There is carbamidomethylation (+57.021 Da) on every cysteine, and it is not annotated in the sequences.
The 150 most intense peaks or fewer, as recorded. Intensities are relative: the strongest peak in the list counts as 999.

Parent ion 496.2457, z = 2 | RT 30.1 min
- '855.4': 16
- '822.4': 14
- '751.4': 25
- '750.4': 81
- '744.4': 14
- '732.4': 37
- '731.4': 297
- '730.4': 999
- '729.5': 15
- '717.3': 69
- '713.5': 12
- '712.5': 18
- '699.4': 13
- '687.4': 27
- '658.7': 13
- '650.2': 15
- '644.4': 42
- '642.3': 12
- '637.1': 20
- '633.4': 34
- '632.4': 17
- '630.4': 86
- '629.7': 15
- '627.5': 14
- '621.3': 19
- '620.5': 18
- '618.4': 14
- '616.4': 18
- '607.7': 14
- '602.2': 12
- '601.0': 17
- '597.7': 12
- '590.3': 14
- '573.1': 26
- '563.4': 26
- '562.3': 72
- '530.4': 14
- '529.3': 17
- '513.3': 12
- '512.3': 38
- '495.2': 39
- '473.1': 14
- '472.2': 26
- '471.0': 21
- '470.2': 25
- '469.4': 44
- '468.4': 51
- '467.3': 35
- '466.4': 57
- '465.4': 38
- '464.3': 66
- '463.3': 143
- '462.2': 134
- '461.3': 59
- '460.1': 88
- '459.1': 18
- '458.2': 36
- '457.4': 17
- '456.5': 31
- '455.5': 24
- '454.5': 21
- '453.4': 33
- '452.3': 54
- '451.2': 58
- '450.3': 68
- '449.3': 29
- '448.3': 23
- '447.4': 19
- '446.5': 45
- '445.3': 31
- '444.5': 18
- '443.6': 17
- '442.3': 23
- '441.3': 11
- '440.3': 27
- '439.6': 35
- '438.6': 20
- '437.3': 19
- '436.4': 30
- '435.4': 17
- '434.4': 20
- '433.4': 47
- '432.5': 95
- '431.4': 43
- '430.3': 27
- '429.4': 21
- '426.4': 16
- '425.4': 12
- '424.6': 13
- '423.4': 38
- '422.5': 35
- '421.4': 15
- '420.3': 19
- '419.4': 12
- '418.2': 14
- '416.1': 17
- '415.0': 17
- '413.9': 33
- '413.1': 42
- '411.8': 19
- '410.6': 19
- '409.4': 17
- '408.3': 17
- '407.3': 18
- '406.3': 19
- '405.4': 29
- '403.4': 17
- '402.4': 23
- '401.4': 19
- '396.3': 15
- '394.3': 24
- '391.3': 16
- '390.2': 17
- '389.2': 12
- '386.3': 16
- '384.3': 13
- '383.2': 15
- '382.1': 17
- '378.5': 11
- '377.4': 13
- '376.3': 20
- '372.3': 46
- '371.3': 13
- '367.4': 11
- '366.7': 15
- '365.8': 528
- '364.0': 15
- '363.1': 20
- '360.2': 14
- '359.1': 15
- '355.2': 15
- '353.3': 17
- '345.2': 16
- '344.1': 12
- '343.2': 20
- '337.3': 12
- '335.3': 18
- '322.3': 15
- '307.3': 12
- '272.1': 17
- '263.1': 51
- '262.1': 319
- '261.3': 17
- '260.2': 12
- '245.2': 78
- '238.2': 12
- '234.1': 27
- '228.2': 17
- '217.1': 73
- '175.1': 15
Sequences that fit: {"FNPAVSGGDK": "high, 99%"}
Mods: none | Chemical formula: C43H66N12O15 | Theoretical neutral mass: 990.4771 Da | Matched intensity: 41% | Bond coverage: 4 of 9 | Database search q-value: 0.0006 | Residues whose order the peaks leave open: F1-N2, S6-K10
Annotation:
a2	234.1
y2 or b2	262.1
y8++	365.8
b4	430.3
y5-H2O	445.3
y5	463.3
b5-NH3	512.3
b5-NH3 isotope	513.3
y6	562.3
y6 isotope	563.4
y7	633.4
y8	730.4
y8 isotope	731.4

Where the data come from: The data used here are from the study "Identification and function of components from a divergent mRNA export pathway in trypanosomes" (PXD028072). Sample organism: Trypanosoma cruzi Dm28c. Recorded for this sample: strain: Dm28c; genotype: wild type. The proteins were cleaved with trypsin. Tandem mass spectra were obtained on LTQ Orbitrap XL ETD. The fragment scans are low resolution (about ±0.5 m/z).